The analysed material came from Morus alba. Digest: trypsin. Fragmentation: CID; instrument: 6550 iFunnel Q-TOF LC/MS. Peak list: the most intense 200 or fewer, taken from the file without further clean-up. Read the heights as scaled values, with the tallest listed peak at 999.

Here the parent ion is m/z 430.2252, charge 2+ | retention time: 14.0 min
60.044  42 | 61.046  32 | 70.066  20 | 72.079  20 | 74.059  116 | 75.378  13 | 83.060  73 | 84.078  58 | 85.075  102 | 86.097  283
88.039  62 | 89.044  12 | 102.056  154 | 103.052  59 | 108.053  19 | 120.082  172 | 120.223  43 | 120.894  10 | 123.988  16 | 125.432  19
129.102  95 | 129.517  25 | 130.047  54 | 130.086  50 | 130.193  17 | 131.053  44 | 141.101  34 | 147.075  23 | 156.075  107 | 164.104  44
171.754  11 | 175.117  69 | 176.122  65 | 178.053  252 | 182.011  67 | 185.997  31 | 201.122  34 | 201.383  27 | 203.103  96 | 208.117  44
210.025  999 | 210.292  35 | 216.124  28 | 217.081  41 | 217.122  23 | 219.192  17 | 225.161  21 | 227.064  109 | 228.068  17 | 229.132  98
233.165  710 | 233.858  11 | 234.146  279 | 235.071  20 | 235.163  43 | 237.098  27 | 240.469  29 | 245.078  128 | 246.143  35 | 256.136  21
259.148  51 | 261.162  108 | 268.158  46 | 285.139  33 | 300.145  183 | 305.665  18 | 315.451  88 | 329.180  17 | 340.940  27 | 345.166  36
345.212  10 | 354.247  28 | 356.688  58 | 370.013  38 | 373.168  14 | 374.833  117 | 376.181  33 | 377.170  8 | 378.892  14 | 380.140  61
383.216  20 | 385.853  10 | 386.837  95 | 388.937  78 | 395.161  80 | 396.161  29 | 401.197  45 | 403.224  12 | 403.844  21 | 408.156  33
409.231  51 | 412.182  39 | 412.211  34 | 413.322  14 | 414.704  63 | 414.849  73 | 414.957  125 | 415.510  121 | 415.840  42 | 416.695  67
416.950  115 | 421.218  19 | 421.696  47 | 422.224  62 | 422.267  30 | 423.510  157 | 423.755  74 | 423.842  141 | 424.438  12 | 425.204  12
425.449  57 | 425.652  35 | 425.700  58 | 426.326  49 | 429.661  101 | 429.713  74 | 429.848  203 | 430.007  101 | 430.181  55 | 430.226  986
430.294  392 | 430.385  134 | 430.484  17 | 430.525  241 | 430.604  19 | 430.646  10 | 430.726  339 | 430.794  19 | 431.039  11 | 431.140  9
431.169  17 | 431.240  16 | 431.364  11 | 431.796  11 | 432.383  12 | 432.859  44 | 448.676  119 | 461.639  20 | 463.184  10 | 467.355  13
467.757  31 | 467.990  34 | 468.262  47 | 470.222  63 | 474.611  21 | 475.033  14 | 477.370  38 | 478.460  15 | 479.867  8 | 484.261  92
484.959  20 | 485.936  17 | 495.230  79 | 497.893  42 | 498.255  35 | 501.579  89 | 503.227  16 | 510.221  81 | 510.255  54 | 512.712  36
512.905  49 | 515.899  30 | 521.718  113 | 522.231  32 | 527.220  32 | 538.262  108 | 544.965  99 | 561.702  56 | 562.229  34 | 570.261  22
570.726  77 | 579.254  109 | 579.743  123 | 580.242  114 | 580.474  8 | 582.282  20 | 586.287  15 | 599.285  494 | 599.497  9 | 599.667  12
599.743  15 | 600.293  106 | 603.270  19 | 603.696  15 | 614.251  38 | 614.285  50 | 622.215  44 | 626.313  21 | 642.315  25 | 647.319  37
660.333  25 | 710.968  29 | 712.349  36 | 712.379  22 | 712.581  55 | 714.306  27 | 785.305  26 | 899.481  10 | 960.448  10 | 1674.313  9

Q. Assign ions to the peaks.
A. Imm-T (74.059); Imm-L/I (86.097); Imm-D (88.039); Imm-D 13C (89.044); Imm-F (120.082); y(1) (175.117); y(2)-NH3 (229.132); a(2) (233.165); b(2) (261.162); y(5) 2+ (300.145); y(6) 2+ (356.688); b(3) (376.181); y(3) (383.216); precursor-H2O 2+ (421.218); y(4) (484.261); y(5) (599.285); b(5) (614.285); y(6) (712.379)

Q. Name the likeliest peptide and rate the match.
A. {"FIDTHAR": "90%"}

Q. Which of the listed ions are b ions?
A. b2, b3 and b5.